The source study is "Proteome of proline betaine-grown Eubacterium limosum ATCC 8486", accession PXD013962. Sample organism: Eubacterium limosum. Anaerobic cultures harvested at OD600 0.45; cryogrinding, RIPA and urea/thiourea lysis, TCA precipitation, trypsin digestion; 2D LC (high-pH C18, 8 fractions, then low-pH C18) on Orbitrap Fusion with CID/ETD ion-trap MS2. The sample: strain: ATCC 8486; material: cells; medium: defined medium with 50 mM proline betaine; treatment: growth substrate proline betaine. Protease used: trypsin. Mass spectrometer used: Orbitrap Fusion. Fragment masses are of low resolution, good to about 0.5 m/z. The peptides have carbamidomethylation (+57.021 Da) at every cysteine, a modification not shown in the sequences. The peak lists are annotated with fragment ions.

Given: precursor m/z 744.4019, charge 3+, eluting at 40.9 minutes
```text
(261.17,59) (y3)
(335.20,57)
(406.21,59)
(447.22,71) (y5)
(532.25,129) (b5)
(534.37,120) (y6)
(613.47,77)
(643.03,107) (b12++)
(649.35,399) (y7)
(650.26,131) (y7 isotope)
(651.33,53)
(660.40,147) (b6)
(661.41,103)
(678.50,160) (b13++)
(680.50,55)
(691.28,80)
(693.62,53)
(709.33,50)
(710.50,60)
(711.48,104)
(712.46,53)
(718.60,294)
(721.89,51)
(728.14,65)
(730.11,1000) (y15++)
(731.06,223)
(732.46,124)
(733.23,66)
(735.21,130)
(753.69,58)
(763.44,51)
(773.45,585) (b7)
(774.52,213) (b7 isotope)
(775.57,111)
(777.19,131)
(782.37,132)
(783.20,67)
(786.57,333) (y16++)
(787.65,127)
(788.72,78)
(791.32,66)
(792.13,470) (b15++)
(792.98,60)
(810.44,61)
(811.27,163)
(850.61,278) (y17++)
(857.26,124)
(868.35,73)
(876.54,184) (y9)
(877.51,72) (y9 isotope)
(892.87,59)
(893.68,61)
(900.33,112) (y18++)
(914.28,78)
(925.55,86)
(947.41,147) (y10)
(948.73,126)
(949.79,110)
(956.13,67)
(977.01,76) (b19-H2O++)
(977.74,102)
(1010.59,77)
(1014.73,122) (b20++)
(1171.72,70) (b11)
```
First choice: GIDFVQIPTSLLAQVDSSVGGK
Confidence in the match: 0.99
Share of listed intensity explained: 57%
Bond coverage: 12 of 21
Protein's organism: Eubacterium limosum
Measured neutral mass: 2230.184 Da